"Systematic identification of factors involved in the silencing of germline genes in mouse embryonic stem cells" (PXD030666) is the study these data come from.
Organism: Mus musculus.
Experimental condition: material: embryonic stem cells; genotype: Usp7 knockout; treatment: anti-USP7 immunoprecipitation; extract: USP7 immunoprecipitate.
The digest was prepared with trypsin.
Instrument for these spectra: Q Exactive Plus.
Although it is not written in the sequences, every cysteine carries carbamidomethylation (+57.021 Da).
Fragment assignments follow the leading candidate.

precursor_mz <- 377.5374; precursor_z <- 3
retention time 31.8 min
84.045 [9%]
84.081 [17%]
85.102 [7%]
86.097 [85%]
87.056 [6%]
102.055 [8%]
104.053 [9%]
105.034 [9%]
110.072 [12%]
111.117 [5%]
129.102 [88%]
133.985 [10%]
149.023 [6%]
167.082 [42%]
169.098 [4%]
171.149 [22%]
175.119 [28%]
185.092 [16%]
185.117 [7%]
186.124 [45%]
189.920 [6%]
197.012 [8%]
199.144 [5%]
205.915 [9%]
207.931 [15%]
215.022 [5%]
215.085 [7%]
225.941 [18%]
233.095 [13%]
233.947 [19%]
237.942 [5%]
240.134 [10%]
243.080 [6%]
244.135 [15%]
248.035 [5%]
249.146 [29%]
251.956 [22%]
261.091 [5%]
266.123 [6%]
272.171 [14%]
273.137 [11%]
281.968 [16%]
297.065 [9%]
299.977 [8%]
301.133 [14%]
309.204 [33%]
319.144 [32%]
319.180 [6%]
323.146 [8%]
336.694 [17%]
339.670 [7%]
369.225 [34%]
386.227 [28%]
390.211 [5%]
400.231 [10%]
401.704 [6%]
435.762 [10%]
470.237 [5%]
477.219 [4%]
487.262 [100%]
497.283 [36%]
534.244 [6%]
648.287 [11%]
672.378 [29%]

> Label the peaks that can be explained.
y1 +R	175.119
y3 +SQ	390.211
y4 +P	487.262
y4++	244.135
y6 +GK	672.378
y6++	336.694
y7++ +V	386.227
y8++ +V	435.762
b2 +EM	261.091
y4-NH3	470.237
b2-H2O	243.080
a1	102.055
a2	233.095
Imm-E-H2O	84.045
Imm-K-NH3	84.081
Imm-M	104.053

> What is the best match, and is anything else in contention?
EMVVGKPSQR, probability 0.99
Probable second peptide in the scan: HQGPGGNLPPR, charge 3, m/z 377.20; its peaks: b2 266.123, y2 272.171, b3 323.146, y3 369.225, b5 477.219, b6 534.244, b7 648.287